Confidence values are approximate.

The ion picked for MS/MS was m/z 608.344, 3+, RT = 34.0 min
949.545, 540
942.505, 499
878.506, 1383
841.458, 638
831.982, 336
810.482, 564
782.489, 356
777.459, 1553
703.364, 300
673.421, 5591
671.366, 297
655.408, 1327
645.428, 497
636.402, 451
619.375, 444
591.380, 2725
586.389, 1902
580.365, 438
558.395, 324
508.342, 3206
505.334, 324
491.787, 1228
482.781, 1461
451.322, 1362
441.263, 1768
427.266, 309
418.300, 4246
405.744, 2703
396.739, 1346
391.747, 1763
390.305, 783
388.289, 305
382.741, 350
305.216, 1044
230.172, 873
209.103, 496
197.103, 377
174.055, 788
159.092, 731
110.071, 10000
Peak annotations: y1+ +K[+304.2071] (451.322), y2+ +G (508.342), y4+ +WM[+15.9949] (841.458), y5+ +T (942.505), y10++ (703.364), b1+ +[+304.2071]-L (418.300), b3+ +PA (586.389), b4+ +S (673.421), b5+ +H (810.482), b5++ (405.744), b6++ +A (441.263), b7++ +T (491.787), y3-CH4SO+ (591.380), y4-CH4SO+ (777.459), y5-CH4SO+ (878.506), y6-CH4SO+ (949.545), y10-CH4SO++ (671.366), b4-H2O+ (655.408), b5-H2O++ (396.739), b7-H2O++ (482.781), a1+ (390.305), a3+ (558.395), a4+ (645.428), a5+ (782.489), internal HA (209.103), imm. H (110.071), imm. W (159.092), cleaved tag (305.216)
Top hit: [+304.2071]-LPASHATWM[+15.9949]GK[+304.2071]
P(correct): 0.99
Molecular formula: C70[13C]14H133N17[15N]4O21S
Explained intensity: 88%
Species: Homo sapiens
Precursor neutral mass: 1822.010 Da
Residues the ladder does not order: P2-A3, W8-M9

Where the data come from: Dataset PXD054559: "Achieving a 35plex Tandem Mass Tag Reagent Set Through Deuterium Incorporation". Species of origin: Homo sapiens. Digested with trypsin. Dissociation method: HCD.